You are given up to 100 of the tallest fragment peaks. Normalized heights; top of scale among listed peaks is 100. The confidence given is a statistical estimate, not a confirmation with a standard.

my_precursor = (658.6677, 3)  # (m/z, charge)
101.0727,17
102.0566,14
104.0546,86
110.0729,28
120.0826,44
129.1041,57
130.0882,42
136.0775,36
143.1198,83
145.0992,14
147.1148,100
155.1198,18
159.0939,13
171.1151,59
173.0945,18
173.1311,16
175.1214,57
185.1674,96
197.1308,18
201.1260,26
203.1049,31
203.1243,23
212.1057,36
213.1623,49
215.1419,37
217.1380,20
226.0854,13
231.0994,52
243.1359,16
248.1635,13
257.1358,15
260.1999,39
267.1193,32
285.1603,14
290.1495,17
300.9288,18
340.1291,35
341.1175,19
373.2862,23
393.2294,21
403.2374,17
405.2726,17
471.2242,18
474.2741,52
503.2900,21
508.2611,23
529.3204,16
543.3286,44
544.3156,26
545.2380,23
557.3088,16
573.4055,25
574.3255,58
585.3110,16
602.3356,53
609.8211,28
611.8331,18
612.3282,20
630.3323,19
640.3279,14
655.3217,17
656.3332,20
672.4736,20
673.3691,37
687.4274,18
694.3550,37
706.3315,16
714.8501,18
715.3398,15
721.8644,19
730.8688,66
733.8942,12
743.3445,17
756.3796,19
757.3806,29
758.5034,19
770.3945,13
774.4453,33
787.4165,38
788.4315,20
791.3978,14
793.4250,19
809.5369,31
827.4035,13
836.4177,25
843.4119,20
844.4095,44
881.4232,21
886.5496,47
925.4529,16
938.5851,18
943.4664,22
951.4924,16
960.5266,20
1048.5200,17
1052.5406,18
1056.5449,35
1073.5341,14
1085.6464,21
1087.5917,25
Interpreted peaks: 175.1214 is y_1 +R | 290.1495 is y_2 +D | 403.2374 is y_3 +I | 474.2741 is y_4 +A | 602.3356 is y_5 +Q | 673.3691 is y_6 +A | 787.4165 is y_7 +N | 1073.5341 is y_10 +TGQ | 714.8501 is y_13(2+) +HSM | 881.4232 is y_15(2+) +FW | 213.1623 is b_2 +IV | 585.3110 is y_5-NH3 | 706.3315 is y_13-NH3(2+) | 185.1674 is a_2 | 471.2242 is internal FWH | 101.0727 is imm. Q | 104.0546 is imm. M | 110.0729 is imm. H | 120.0826 is imm. F | 159.0939 is imm. W
Best match: IVFWHSMTGQNAQAIDR (99%)
Modified residues: none | Formula: C87H132N26O25S | Precursor mass error: +11.9 ppm | Matched intensity: 25% | Cleavages seen: 10 of 16 | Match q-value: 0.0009 | Peptide ends: one end was not made by the enzyme | Order not fixed by the main ion series: I1-V2, F3-W4, H5-M7, T8-Q10

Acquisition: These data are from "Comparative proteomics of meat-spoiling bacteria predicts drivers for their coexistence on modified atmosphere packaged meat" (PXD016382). Recorded for this sample: material: bacterial cells; medium: meat simulation medium; time: exponential growth phase. Proteins were digested with trypsin. Spectra from Q Exactive HF-X, fragmentation method HCD.